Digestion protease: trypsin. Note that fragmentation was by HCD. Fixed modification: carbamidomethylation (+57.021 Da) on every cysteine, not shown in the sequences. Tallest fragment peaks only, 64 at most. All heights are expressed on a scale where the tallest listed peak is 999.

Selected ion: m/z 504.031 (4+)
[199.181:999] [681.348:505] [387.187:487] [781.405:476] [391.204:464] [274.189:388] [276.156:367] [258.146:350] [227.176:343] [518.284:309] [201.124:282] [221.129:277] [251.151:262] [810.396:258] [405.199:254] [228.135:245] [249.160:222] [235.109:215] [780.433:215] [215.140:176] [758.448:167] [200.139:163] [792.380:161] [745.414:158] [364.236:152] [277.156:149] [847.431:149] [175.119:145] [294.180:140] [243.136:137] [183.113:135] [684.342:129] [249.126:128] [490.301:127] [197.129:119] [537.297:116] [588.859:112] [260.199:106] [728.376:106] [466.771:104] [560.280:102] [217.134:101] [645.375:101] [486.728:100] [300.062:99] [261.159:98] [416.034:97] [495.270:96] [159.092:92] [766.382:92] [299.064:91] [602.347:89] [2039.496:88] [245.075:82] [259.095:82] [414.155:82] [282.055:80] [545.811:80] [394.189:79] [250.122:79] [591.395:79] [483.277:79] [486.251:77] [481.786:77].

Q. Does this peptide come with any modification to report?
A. Nope.

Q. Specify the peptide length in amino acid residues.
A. 16 residues long.

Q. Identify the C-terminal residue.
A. K (lysine).

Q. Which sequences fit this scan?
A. IILHLKEDQLEYLEEK (99%)

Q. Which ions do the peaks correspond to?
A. 276.156 [y2 +EK], 405.199 [y3 +E], 518.284 [y4 +L], 681.348 [y5 +Y], 810.396 [y6 +E], 227.176 [b2 +II], 481.786 [b8^2], 545.811 [b9^2 +Q], 258.146 [y2-18], 387.187 [y3-18], 792.380 [y6-18], 537.297 [b9-17^2], 199.181 [a2], 364.236 [int ILH]

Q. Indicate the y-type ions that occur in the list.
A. y2, y3, y4, y5 and y6.

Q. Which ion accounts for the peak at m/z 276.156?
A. The peak at m/z 276.156 is y2: the last 2 residues (EK), charge 1+.

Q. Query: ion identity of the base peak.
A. m/z 199.181, ion a2, the first 2 residues (II), charge 1+, minus CO.

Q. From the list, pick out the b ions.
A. b2, b8 and b9.